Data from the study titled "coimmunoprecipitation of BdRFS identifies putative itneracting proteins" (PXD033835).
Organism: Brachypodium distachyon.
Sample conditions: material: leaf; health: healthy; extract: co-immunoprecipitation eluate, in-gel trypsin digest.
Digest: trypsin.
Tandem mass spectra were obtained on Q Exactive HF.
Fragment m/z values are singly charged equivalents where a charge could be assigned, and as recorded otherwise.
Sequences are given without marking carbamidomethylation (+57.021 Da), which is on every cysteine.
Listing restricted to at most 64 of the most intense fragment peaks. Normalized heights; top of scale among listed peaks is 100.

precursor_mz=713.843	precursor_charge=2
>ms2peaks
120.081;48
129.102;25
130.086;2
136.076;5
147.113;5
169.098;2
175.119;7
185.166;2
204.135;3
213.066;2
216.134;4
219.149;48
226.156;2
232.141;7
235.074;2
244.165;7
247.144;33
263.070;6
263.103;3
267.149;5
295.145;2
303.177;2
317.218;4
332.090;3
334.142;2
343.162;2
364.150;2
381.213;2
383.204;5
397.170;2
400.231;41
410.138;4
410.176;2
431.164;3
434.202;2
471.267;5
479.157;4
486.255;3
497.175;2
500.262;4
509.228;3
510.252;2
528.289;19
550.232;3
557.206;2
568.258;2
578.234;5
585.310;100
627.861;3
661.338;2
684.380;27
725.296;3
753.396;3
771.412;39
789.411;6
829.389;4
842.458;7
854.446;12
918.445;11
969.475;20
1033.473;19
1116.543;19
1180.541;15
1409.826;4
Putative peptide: VFFDM[Oxidation]SVGGAPAGR
Posterior probability: 99%
Mods: oxidation on M5 | Formula: C63H95N17O19S | Theoretical neutral mass: 1425.6711 Da | Intensity explained: 79% | Species: Brachypodium distachyon | Observed mass: 1425.671 Da | Residues whose order the peaks leave open: V1-F2
Assignments:
120.081	imm F
169.098	int(AP)
175.119	y1
219.149	a2
232.141	y2
235.074	int(M[Oxidation]S)
247.144	b2
263.070	int(DM[Oxidation])
263.103	int(FD)
267.149	int(FF-28)
295.145	int(FF)
303.177	y3
334.142	int(M[Oxidation]SV)
383.204	y4-17
400.231	y4
410.138	int(FDM[Oxidation])
471.267	y5
528.289	y6
557.206	int(FFDM[Oxidation])
585.310	y7
684.380	y8
725.296	b6-18
753.396	y9-18
771.412	y9
854.446	y10-64
918.445	y10
969.475	y11-64
1033.473	y11
1116.543	y12-64
1180.541	y12